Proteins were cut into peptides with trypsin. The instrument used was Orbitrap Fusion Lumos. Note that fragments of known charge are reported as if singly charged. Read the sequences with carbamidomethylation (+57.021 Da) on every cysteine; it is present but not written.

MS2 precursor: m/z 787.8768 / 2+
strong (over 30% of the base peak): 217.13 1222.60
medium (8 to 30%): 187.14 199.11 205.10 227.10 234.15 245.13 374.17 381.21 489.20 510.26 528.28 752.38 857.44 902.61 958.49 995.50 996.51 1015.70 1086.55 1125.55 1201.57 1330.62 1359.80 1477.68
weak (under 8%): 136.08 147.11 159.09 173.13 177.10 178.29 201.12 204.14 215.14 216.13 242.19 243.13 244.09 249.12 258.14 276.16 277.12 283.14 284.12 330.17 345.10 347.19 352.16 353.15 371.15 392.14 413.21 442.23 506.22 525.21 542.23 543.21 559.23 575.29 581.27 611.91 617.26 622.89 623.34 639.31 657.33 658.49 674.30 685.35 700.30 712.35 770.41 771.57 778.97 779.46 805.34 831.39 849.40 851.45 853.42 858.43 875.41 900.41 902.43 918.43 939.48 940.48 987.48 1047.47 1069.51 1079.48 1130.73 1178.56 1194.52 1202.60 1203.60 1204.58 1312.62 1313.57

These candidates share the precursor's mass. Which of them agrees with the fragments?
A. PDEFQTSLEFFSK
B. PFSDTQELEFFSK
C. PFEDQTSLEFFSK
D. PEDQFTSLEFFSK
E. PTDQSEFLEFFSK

C fits best. Matching the b and y ions to the spectrum gives 16 for A, 13 for B, 20 for C, 15 for D and 12 for E.

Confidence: strong
Ion assignments:
147.11	y1
216.13	y2-H2O
217.13	a2
234.15	y2
245.13	b2
330.17	int. SLE
374.17	b3
381.21	y3
392.14	int. FED
489.20	b4
528.28	y4
617.26	b5
639.31	y5-H2O
657.33	y5
700.30	b6-H2O
770.41	y6
805.34	b7
857.44	y7
900.41	b8-H2O
918.43	b8
940.48	y8-H2O
958.49	y8
1047.47	b9
1069.51	y9-NH3
1086.55	y9
1194.52	b10
1201.57	y10
1312.62	y11-H2O
1330.62	y11
1477.68	y12